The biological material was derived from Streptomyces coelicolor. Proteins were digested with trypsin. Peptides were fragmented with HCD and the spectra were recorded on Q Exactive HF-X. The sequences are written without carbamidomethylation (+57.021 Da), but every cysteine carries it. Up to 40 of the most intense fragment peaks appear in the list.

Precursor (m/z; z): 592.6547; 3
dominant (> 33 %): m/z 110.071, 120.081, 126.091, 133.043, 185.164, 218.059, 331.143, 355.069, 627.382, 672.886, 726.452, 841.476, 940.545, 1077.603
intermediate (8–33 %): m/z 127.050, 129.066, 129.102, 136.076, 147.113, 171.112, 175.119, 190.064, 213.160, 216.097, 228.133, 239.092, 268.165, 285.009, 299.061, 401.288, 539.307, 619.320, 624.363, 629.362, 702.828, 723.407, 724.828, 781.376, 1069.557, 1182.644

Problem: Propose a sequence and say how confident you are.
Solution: CGLTPK(ac)HVDVPELLR
Confidence: 0.99

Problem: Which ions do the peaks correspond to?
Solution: 218.059 [b2]; 627.382 [y5]; 110.071 [imm H]; 841.476 [y7]; 126.091 [imm K(ac)-NH3]; 672.886 [y11++]; 133.043 [a1]; 331.143 [b3]; 726.452 [y6]; 1077.603 [y9]; 940.545 [y8]; 175.119 [y1]; 268.165 [internal PK(ac)]; 539.307 [y9++]; 723.407 [y12++]; 624.363 [y10++]; 190.064 [a2]; 619.320 [internal PK(ac)HVD]; 401.288 [y3]; 171.112 [internal GL]

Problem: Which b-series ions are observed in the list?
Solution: b2 and b3.

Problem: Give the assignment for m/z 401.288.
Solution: Assignment for m/z 401.288: y3, i.e. the last 3 residues (LLR), charge 1+.

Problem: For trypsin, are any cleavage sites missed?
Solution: There are none.